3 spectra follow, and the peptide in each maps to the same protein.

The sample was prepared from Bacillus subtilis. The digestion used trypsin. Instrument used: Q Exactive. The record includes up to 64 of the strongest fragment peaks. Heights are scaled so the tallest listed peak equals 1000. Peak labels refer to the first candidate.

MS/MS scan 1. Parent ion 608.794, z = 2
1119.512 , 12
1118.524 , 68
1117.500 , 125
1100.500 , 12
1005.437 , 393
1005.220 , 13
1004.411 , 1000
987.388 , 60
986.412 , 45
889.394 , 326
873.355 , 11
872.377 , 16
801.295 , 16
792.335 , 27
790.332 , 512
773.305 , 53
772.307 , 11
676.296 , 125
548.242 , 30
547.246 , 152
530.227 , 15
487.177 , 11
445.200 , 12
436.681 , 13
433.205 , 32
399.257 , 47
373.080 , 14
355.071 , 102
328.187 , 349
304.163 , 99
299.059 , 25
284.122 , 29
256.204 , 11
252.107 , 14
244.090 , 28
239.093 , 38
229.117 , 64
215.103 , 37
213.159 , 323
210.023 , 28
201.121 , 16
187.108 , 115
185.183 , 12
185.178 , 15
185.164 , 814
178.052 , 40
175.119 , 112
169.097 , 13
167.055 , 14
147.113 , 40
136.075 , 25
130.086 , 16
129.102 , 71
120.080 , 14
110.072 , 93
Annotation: y1 = 175.119, y2 = 304.163, y3 = 433.205, y4 = 547.246, y5 = 676.296, y6 = 790.332, y7 = 889.394, y7++ = 445.200, y8 = 1004.411, y9 = 1117.500, b2 = 213.159, b3 = 328.187, y4-NH3 = 530.227, y6-H2O = 772.307, y6-NH3 = 773.305, y7-NH3 = 872.377, y8-H2O = 986.412, y8-NH3 = 987.388, y9-NH3 = 1100.500, a2 = 185.164, DV-CO internal = 187.108, LD-CO internal = 201.121, DV internal = 215.103, LD internal = 229.117, NE internal = 244.090, NENE internal = 487.177
Leading candidate: VLDVNENEER, probability 0.99

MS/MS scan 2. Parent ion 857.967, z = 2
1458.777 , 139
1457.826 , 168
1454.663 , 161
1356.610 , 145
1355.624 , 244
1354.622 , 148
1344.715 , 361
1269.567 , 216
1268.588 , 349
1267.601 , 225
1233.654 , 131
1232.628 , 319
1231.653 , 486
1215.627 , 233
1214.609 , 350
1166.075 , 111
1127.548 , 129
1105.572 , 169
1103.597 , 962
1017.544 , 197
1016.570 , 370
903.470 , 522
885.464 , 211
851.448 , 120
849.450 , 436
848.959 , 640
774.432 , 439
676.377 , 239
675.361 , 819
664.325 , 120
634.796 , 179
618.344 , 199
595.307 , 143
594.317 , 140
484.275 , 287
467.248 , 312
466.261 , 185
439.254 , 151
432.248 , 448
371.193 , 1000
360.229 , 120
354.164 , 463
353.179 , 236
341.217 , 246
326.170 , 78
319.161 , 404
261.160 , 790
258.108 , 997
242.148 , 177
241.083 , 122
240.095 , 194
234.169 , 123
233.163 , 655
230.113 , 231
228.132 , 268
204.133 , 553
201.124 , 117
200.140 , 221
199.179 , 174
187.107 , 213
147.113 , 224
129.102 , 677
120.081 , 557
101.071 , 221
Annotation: y1 = 147.113, y2 = 204.133, y3 = 319.161, y4 = 432.248, y6 = 618.344, y7 = 675.361, y8 = 774.432, y9 = 903.470, y10 = 1016.570, y11 = 1103.597, y12 = 1231.653, y13 = 1344.715, y14 = 1457.826, b2 = 258.108, b3 = 371.193, b4 = 484.275, y1-H2O = 129.102, y2-NH3 = 187.107, y9-H2O = 885.464, y12-NH3 = 1214.609, b2-H2O = 240.095, b2-NH3 = 241.083, b3-H2O = 353.179, b3-NH3 = 354.164, b4-H2O = 466.261, b4-NH3 = 467.248, b5-H2O = 594.317, b5-NH3 = 595.307, a1 = 101.071, a2 = 230.113, precursor-H2O++ = 848.959, precursor-NH3++ = 849.450, SL internal = 201.124, LQ internal = 242.148
Leading candidate: QELLQSLEVGSVLDGK, probability 0.99

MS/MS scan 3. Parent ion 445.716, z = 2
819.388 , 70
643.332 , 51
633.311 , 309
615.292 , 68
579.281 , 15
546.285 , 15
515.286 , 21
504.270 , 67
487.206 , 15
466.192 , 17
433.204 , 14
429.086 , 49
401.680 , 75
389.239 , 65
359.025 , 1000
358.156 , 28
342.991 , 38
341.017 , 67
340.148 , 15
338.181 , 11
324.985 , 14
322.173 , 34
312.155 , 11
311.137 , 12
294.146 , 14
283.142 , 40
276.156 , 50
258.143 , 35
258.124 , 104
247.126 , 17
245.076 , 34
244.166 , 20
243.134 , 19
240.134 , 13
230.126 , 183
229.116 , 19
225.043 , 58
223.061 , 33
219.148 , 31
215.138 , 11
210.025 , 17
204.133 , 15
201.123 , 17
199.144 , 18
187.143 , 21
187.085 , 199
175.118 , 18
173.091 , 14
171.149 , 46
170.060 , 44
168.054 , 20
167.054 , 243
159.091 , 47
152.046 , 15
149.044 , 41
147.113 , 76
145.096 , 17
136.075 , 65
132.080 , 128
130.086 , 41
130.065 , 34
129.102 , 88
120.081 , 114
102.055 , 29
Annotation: y1 = 147.113, y2 = 276.156, y3 = 389.239, y4 = 504.270, y5 = 633.311, y6 = 819.388, b2 = 258.124, y1-H2O = 129.102, y1-NH3 = 130.086, y2-H2O = 258.143, a2 = 230.126, EDLE internal = 487.206, imm E = 102.055, imm W = 159.091
Leading candidate: AWEDLEK, probability 0.99

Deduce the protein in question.
Small ribosomal subunit protein bS1 homolog (ypfD, P38494).

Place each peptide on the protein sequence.
AWEDLEK (91-97), QELLQSLEVGSVLDGK (179-194), VLDVNENEER (327-336).

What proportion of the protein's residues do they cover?
The covered part amounts to 33 of 382 residues (9%).